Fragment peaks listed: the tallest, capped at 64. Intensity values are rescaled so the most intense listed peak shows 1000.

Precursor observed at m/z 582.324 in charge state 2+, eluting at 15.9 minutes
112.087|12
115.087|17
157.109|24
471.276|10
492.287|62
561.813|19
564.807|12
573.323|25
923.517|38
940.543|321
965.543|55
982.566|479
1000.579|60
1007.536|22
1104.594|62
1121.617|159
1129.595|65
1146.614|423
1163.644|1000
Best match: RSQVQRARY, 90%
Mods: none
Monoisotopic mass: 1162.6319 Da
Bonds covered: 3 of 8
Protein match: Proteasome subunit alpha type-6 (PSMA6, P60900)
Position in protein: 88-96
Protein's organism: Homo sapiens
Measured neutral mass: 1162.633 Da
Order taken from the database: S2-V4, Q5-R8
Peaks accounted for:
mz,ion
112.087,imm(R-NH3)
471.276,b4
573.323,precursor-H2O^2
965.543,b8-NH3
982.566,b8
1007.536,y8
1163.644,precursor

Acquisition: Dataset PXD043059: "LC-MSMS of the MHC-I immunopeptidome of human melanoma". Sample from Homo sapiens. Experimental condition: extract: MHC class I immunoprecipitated peptides. Protease digestion: not performed. Mass spectrometer used: orbitrap.